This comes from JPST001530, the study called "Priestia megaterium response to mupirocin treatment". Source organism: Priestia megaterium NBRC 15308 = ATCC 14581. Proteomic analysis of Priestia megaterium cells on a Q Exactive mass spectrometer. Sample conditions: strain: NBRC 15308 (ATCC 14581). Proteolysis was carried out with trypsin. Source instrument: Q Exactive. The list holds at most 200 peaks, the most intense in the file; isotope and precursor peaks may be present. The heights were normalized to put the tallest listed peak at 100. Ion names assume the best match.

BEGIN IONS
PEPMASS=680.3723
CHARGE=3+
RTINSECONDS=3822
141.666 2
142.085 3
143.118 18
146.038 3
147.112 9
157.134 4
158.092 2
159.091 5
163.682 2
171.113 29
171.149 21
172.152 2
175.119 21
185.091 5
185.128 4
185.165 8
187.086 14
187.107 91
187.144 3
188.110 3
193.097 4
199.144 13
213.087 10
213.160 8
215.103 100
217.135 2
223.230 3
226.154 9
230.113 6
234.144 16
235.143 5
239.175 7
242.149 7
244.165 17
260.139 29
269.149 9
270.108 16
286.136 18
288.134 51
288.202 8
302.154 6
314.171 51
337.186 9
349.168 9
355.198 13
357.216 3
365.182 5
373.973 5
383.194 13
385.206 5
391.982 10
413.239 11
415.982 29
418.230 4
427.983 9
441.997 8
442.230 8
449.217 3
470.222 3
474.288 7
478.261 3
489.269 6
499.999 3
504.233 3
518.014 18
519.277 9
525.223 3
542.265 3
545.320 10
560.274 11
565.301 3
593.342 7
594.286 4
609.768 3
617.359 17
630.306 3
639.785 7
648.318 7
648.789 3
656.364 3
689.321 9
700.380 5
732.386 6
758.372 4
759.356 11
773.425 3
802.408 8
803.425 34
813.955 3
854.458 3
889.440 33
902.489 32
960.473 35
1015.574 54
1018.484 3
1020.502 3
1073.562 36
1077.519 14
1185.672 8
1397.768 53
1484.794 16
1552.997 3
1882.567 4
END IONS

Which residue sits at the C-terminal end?
Lysine, symbol K.

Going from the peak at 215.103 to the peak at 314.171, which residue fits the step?
Delta = 99.068; match: valine (V) (residue mass 99.068).

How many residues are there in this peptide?
It has 21 residues.

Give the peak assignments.
| m/z | ion |
|---|---|
| 147.112 | y1 +K |
| 244.165 | y2 +P |
| 418.230 | y4 +SS |
| 489.269 | y5 +A |
| 617.359 | y6 +K |
| 732.386 | y7 +D |
| 803.425 | y8 +A |
| 902.489 | y9 +V |
| 1015.574 | y10 +L |
| 1185.672 | y12 +GI |
| 593.342 | y12++ |
| 1397.768 | y14 +PD |
| 1484.794 | y15 +S |
| 215.103 | b2 +DV |
| 314.171 | b3 +V |
| 413.239 | b4 +V |
| 226.154 | y2-H2O |
| 854.458 | y18-H2O++ |
| 187.107 | a2 |
| 143.118 | internal VA-CO |
| 171.113 | internal VA |
| 171.149 | internal VV-CO |
| 185.091 | internal SP |
| 185.165 | internal LV-CO |
| 199.144 | internal VV |
| 213.087 | internal PD |
| 213.160 | internal LV |
| 230.113 | internal AAS |
| 242.149 | internal VAA |
| 270.108 | internal PDG |
| 383.194 | internal PDGI |
| 172.152 | internal VV-CO isotope |
| 188.110 | a2 isotope |

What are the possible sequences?
DVVVAASPDGILVADKASSPK (prob. 99%)

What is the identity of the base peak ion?
The m/z 215.103 peak is b2, meaning the first 2 residues (DV), charge 1+.